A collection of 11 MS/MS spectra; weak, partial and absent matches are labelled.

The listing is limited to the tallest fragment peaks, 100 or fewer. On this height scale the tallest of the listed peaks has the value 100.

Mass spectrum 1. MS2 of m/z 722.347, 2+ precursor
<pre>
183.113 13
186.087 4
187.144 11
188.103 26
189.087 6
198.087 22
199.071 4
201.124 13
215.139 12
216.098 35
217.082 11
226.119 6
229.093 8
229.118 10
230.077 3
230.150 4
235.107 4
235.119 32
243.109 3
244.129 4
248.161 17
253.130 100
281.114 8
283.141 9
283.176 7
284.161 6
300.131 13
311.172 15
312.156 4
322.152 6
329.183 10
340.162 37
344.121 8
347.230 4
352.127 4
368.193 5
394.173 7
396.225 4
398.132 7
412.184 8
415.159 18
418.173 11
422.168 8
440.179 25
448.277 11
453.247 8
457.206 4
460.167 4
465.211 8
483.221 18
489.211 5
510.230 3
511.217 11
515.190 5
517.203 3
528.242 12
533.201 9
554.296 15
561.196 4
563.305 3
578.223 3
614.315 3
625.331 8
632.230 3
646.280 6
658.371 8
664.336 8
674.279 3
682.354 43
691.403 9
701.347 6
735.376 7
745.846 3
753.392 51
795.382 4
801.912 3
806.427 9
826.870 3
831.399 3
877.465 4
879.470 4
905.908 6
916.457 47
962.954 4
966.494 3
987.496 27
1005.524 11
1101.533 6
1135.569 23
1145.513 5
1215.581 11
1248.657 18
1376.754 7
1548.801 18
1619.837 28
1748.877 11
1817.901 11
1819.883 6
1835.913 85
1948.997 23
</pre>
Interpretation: LDGGNAYAGATISPH
Assignment confidence: confident, 99%
PTMs: none
Protein: Pyruvate carboxylase 2 (PYC2, P32327)
Taxon: Saccharomyces cerevisiae
Precursor neutral mass: 1442.679 Da
Fragment assignments: 201.124 a2+, 229.093 int. GGN, 229.118 b2+, 230.077 int. DGG, 235.119 y2-H2O+, 243.109 int. GNA, 253.130 y2+, 300.131 int. GGNA, 322.152 y3-H2O+, 340.162 y3+, 344.121 int. DGGN, 368.193 y8-H2O++, 440.179 b5-NH3+, 453.247 y4+, 457.206 b5+, 510.230 b6-H2O+, 511.217 b6-NH3+, 528.242 b6+, 554.296 y5+, 625.331 y6+, 664.336 y7-H2O+, 674.279 b7-NH3+, 682.354 y7+, 735.376 y8-H2O+, 753.392 y8+, 916.457 y9+, 987.496 y10+, 1101.533 y11+, 1215.581 y13+

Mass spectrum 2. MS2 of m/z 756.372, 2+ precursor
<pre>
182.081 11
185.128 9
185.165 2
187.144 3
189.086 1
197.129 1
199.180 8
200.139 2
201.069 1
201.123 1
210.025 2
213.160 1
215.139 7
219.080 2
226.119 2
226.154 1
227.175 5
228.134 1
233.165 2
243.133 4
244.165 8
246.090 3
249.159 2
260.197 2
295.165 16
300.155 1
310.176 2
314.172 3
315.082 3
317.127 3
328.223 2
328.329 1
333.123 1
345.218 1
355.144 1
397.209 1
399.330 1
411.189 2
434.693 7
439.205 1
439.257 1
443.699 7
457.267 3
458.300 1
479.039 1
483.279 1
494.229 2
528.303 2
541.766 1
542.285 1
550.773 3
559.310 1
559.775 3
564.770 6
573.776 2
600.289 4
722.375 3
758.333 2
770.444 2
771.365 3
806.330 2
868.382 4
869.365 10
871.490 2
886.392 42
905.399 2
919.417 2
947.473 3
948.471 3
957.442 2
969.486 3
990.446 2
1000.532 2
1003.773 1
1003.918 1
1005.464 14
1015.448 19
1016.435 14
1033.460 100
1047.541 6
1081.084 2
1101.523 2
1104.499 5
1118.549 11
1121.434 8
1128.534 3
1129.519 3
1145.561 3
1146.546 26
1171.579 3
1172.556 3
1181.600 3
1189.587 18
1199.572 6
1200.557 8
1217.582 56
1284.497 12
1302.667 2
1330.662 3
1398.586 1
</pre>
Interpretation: QVEREEDFIALY
Assignment confidence: confident, 99%
PTMs: none
Protein: Acetyl-CoA carboxylase (ACC1, Q00955)
Taxon: Saccharomyces cerevisiae
Precursor neutral mass: 1510.729 Da
Fragment assignments: 182.081 y1+, 185.128 int. IA, 200.139 a2+, 228.134 b2+, 295.165 y2+, 434.693 b7-H2O++, 443.699 b7++, 564.770 b9-H2O++, 573.776 b9++, 600.289 b10-H2O++, 771.365 b6+, 868.382 b7-H2O+, 869.365 b7-NH3+, 886.392 b7+, 1005.464 a8+, 1015.448 b8-H2O+, 1016.435 b8-NH3+, 1033.460 b8+, 1118.549 a9+, 1128.534 b9-H2O+, 1129.519 b9-NH3+, 1146.546 b9+, 1189.587 a10+, 1199.572 b10-H2O+, 1200.557 b10-NH3+, 1217.582 b10+, 1302.667 a11+, 1330.662 b11+

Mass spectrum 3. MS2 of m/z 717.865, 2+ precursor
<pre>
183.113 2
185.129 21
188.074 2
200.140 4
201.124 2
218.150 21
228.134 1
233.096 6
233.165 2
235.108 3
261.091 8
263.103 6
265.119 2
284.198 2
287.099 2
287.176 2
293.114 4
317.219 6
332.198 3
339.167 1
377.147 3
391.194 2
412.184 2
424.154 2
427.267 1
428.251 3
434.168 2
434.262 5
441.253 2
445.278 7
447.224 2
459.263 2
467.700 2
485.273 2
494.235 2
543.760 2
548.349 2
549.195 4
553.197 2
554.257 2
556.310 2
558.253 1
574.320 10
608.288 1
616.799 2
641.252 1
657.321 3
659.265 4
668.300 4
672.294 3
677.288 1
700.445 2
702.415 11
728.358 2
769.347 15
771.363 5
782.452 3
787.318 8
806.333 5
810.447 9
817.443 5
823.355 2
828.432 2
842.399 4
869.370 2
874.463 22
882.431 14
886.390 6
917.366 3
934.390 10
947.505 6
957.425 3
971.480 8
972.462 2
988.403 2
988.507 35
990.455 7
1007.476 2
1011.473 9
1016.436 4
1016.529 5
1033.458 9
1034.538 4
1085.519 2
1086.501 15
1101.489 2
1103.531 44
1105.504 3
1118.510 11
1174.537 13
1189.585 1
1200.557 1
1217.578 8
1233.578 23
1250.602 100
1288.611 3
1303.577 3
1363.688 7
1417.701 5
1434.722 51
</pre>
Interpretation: AIFDNGDKEQVAK
Assignment confidence: confident, 99%
PTMs: none
Protein: Glutamate--tRNA ligase, cytoplasmic (GUS1, P46655)
Taxon: Saccharomyces cerevisiae
Precursor neutral mass: 1433.715 Da
Fragment assignments: 185.129 b2+, 200.140 y2-H2O+, 201.124 y2-NH3+, 218.150 y2+, 228.134 int. QV, 235.108 int. FD-CO, 263.103 int. FD, 287.099 int. DNG, 317.219 y3+, 332.198 b3+, 377.147 int. FDN, 427.267 y4-H2O+, 428.251 y4-NH3+, 434.168 int. FDNG, 445.278 y4+, 447.224 b4+, 485.273 int. KEQV, 543.760 y10-NH3++, 556.310 y5-H2O+, 574.320 y5+, 616.799 y11-H2O++, 702.415 y6+, 817.443 y7+, 874.463 y8+, 971.480 y9-NH3+, 988.507 y9+, 990.455 b9+, 1085.519 y10-H2O+, 1086.501 y10-NH3+, 1101.489 b10-NH3+, 1103.531 y10+, 1118.510 b10+, 1189.585 a11+, 1200.557 b11-NH3+, 1217.578 b11+, 1233.578 y11-NH3+, 1250.602 y11+, 1288.611 b12+, 1363.688 y12+, 1434.722 parent+

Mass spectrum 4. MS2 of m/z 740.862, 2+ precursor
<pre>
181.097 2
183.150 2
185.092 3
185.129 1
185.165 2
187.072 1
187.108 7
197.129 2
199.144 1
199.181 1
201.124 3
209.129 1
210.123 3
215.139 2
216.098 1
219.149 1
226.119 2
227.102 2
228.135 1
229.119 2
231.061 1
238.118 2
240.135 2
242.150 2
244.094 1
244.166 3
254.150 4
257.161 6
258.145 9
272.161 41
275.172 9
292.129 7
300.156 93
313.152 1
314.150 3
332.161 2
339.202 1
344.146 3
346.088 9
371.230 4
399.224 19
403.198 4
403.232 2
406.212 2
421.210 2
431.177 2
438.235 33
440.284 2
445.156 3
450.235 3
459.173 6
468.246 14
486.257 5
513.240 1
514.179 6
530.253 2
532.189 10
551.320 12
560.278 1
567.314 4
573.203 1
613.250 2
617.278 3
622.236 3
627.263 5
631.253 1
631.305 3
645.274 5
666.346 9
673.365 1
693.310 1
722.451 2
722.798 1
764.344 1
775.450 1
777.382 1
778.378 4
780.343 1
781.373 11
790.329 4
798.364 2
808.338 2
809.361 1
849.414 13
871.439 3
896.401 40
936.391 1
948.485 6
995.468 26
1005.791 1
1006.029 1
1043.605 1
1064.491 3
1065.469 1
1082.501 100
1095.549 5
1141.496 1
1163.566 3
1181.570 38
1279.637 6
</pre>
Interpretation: (fo)-TGLVSVDDDIYQK
Assignment confidence: probable, 90%
PTMs: formylation on the N-terminus
Protein: Acetyl-CoA carboxylase (ACC1, Q00955)
Taxon: Saccharomyces cerevisiae
Precursor neutral mass: 1479.709 Da
Fragment assignments: 187.072 b2+, 187.108 int. VS, 201.124 int. DI-CO, 229.119 int. DI, 231.061 int. DD, 257.161 y2-H2O+, 258.145 y2-NH3+, 272.161 a3+, 275.172 y2+, 292.129 int. YQ, 300.156 b3+, 344.146 int. DDI, 346.088 int. DDD, 371.230 a4+, 399.224 b4+, 421.210 y3-NH3+, 438.235 y3+, 445.156 int. VDDD, 459.173 int. DDDI, 468.246 b5-H2O+, 486.257 b5+, 551.320 y4+, 567.314 b6-H2O+, 666.346 y5+, 764.344 y6-NH3+, 781.373 y6+, 896.401 y7+, 995.468 y8+, 1064.491 y9-H2O+, 1065.469 y9-NH3+, 1082.501 y9+, 1163.566 y10-H2O+, 1181.570 y10+

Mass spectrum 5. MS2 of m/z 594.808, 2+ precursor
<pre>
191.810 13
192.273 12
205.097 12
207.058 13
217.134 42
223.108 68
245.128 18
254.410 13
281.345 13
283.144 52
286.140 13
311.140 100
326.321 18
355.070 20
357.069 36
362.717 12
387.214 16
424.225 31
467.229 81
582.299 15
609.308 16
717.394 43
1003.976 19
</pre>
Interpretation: FYIINAPFGF
Assignment confidence: likely, 75%
Precursor neutral mass: 1187.601 Da
Fragment assignments: 205.097 y2-H2O+, 217.134 int. PF-CO, 223.108 y2+, 245.128 int. PF, 283.144 a2+, 311.140 b2+, 424.225 b3+, 467.229 y4+

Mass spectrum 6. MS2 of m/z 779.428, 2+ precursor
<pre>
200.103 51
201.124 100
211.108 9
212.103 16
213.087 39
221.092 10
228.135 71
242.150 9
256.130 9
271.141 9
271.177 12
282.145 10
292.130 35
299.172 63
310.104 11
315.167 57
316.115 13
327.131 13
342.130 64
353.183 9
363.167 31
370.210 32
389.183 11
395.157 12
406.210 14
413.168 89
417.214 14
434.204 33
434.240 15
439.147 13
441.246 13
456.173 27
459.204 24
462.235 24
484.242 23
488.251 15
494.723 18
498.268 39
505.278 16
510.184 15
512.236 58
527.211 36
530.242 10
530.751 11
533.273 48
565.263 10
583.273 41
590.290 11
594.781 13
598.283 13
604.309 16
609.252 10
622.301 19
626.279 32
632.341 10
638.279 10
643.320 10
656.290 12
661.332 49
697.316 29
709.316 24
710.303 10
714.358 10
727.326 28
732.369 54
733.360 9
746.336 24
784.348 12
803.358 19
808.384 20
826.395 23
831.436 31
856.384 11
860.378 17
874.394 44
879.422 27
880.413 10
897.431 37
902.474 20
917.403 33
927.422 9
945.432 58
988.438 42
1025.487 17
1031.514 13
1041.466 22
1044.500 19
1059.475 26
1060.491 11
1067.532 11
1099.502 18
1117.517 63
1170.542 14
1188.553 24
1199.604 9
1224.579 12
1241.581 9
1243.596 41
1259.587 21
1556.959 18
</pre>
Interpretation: no confident match
Precursor neutral mass: 1556.841 Da

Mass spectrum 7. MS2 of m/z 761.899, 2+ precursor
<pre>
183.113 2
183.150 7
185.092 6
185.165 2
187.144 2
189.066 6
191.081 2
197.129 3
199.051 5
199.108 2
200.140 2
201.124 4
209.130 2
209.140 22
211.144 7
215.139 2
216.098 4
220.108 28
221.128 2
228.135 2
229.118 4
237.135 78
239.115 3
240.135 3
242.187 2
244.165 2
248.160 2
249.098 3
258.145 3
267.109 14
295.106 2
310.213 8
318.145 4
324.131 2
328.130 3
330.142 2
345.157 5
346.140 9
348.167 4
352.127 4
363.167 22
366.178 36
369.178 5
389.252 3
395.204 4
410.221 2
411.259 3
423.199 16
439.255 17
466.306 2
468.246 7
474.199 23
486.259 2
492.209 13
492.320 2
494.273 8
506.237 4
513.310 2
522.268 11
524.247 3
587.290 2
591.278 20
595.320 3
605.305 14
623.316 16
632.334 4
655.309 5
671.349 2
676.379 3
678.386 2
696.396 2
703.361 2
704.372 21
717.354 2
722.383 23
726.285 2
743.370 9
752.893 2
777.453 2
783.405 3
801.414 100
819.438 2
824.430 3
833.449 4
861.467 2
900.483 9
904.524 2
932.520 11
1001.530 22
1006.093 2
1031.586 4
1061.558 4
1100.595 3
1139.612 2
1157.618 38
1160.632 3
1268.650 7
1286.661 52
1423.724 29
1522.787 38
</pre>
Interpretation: VHEGVTVPIEEWK
Assignment confidence: likely, 75%
Precursor neutral mass: 1521.783 Da
Fragment assignments: 183.113 int. VT-H2O, 183.150 int. PI-CO, 197.129 int. VP, 201.124 int. VT, 209.140 a2+, 211.144 int. PI, 237.135 b2+, 239.115 int. HE-CO, 240.135 int. GVT-H2O, 249.098 int. HE-H2O, 258.145 int. GVT, 267.109 int. HE, 310.213 int. VPI, 324.131 int. HEG, 348.167 b3-H2O+, 366.178 b3+, 395.204 a4+, 410.221 b8++, 411.259 int. TVPI, 423.199 b4+, 439.255 int. VPIE, 494.273 a5+, 522.268 b5+, 591.278 y4+, 595.320 a6+, 605.305 b6-H2O+, 623.316 b6+, 655.309 int. PIEEW, 703.361 y12-H2O++, 722.383 b7+, 752.893 parent-H2O++, 783.405 y6-H2O+, 801.414 y6+, 819.438 b8+, 900.483 y7+, 904.524 a9+, 932.520 b9+, 1001.530 y8+, 1061.558 b10+, 1100.595 y9+, 1139.612 y10-H2O+, 1157.618 y10+, 1268.650 y11-H2O+, 1286.661 y11+, 1423.724 y12+, 1522.787 parent+

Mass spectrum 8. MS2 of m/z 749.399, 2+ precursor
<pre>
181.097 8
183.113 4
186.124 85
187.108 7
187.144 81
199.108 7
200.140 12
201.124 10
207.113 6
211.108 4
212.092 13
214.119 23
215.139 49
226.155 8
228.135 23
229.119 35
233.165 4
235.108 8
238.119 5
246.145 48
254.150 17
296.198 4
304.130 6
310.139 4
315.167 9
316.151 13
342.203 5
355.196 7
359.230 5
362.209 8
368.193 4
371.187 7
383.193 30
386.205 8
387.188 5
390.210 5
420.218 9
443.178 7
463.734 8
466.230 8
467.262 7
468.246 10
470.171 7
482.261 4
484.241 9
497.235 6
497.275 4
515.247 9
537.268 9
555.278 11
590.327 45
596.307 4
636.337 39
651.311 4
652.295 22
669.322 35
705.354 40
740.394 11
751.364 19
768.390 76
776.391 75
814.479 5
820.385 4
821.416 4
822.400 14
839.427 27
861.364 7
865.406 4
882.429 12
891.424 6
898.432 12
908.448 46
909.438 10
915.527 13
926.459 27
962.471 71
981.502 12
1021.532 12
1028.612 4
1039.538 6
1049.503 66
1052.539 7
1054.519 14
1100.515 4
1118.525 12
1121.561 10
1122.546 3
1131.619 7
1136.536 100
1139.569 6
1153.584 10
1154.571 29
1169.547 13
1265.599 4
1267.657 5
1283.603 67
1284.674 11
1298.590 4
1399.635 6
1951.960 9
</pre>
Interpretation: NVPGVETANVASLNL
Assignment confidence: confident, 99%
PTMs: none
Precursor neutral mass: 1496.783 Da
Fragment assignments: 186.124 a2+, 214.119 b2+, 228.135 y2-H2O+, 229.119 y2-NH3+, 246.145 y2+, 254.150 int. VPG, 315.167 int. SLN, 342.203 y3-NH3+, 359.230 y3+, 368.193 b4+, 383.193 int. PGVE, 386.205 int. TANV, 387.188 int. GVET, 467.262 b5+, 484.241 int. PGVET, 555.278 int. PGVETA, 596.307 b6+, 740.394 parent-H2O++, 751.364 b8-NH3+, 768.390 b8+, 865.406 b9-NH3+, 882.429 b9+, 981.502 b10+, 1052.539 b11+, 1121.561 b12-H2O+, 1122.546 b12-NH3+, 1139.569 b12+, 1267.657 y13-NH3+, 1284.674 y13+

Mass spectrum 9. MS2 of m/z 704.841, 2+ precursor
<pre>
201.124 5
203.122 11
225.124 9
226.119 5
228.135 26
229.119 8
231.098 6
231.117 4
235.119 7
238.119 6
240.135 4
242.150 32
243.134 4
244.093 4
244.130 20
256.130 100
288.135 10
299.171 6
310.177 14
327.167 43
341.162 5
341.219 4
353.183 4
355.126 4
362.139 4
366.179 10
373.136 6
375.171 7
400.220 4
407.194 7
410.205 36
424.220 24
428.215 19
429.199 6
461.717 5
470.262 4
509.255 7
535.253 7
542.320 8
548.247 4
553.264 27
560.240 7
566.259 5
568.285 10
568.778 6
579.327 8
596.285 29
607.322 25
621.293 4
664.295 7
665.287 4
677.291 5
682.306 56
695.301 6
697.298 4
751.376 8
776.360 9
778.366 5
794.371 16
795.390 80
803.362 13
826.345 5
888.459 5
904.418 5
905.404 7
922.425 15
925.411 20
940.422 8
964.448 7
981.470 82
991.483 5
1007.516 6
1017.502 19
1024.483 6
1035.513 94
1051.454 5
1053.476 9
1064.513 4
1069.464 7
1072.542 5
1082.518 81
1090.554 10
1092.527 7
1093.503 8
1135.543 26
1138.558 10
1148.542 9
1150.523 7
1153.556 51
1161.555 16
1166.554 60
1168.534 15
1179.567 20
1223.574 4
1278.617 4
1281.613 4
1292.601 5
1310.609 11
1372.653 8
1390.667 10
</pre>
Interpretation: (fo)-QVATWIEENYK
Assignment confidence: probable, 90%
PTMs: formylation on the N-terminus
Protein: Acetyl-CoA carboxylase (ACC1, Q00955)
Taxon: Saccharomyces cerevisiae
Precursor neutral mass: 1407.667 Da
Fragment assignments: 225.124 int. IE-H2O, 228.135 a2+, 238.119 b2-H2O+, 243.134 int. IE, 244.093 int. EN, 256.130 b2+, 288.135 int. TW, 299.171 a3+, 310.177 y2+, 327.167 b3+, 355.126 int. EEN-H2O, 373.136 int. EEN, 400.220 a4+, 407.194 y3-NH3+, 410.205 b4-H2O+, 424.220 y3+, 428.215 b4+, 535.253 y4-H2O+, 553.264 y4+, 596.285 b5-H2O+, 664.295 y5-H2O+, 682.306 y5+, 778.366 y6-NH3+, 795.390 y6+, 964.448 y7-NH3+, 981.470 y7+, 1064.513 y8-H2O+, 1082.518 y8+, 1135.543 y9-H2O+, 1153.556 y9+

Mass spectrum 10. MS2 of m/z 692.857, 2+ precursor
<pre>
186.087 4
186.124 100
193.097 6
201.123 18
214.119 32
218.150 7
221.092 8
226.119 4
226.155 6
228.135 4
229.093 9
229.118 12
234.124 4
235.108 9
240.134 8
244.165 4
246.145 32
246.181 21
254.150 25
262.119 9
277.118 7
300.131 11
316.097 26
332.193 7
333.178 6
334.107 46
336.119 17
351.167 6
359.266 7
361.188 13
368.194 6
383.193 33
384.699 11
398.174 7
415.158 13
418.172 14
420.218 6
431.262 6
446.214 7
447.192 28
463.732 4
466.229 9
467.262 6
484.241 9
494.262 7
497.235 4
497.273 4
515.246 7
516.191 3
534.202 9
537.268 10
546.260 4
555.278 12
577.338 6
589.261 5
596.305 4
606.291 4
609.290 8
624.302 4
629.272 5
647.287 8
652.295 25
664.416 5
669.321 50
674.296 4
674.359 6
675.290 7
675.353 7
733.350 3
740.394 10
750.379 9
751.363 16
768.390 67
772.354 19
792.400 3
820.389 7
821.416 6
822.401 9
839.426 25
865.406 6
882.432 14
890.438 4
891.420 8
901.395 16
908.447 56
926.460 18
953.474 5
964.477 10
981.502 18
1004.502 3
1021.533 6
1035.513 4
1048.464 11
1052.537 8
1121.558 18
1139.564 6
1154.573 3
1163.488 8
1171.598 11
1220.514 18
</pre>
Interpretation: NVPGVETANVASLN
Assignment confidence: confident, 99%
PTMs: none
Precursor neutral mass: 1383.699 Da
Fragment assignments: 186.124 a2+, 214.119 b2+, 228.135 y2-H2O+, 229.118 y2-NH3+, 246.145 y2+, 254.150 int. VPG, 333.178 y3+, 351.167 b4-NH3+, 368.194 b4+, 383.193 int. PGVE, 467.262 b5+, 484.241 int. PGVET, 555.278 int. PGVETA, 596.305 b6+, 740.394 a8+, 750.379 b8-H2O+, 751.363 b8-NH3+, 768.390 b8+, 865.406 b9-NH3+, 882.432 b9+, 964.477 b10-NH3+, 981.502 b10+, 1035.513 b11-NH3+, 1052.537 b11+, 1121.558 b12-H2O+, 1139.564 b12+, 1154.573 y12-NH3+, 1171.598 y12+

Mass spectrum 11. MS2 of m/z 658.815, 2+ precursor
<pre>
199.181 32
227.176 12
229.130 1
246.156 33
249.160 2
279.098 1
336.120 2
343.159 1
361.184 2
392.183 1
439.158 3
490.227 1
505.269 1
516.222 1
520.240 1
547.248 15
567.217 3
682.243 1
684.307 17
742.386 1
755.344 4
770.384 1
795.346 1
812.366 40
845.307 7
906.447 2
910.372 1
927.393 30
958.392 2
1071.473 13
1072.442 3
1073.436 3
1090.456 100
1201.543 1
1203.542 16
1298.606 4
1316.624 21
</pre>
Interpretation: IIYDGAHGEDAR
Assignment confidence: confident, 99%
PTMs: none
Protein: Coatomer subunit beta (SEC26, P41810)
Taxon: Saccharomyces cerevisiae
Precursor neutral mass: 1315.615 Da
Fragment assignments: 199.181 a2+, 227.176 b2+, 229.130 y2-NH3+, 246.156 y2+, 279.098 int. YD, 336.120 int. YDG, 361.184 y3+, 392.183 int. IYD, 439.158 int. HGED, 490.227 y4+, 505.269 b4+, 547.248 y5+, 684.307 y6+, 742.386 a7+, 755.344 y7+, 770.384 b7+, 795.346 y8-NH3+, 812.366 y8+, 910.372 y9-NH3+, 927.393 y9+, 1071.473 b10+, 1072.442 y10-H2O+, 1073.436 y10-NH3+, 1090.456 y10+, 1203.542 y11+, 1316.624 parent+

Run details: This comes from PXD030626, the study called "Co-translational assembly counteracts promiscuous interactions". The sample was taken from Saccharomyces cerevisiae. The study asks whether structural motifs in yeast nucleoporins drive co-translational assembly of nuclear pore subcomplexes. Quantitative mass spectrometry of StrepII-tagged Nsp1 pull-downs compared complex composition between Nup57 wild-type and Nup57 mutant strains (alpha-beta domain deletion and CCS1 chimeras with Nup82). Digestion protease: trypsin. Acquisition was done on Orbitrap Fusion Lumos. These are deconvoluted peaks, so an ion of higher charge, the precursor included, can appear at its 1+ m/z.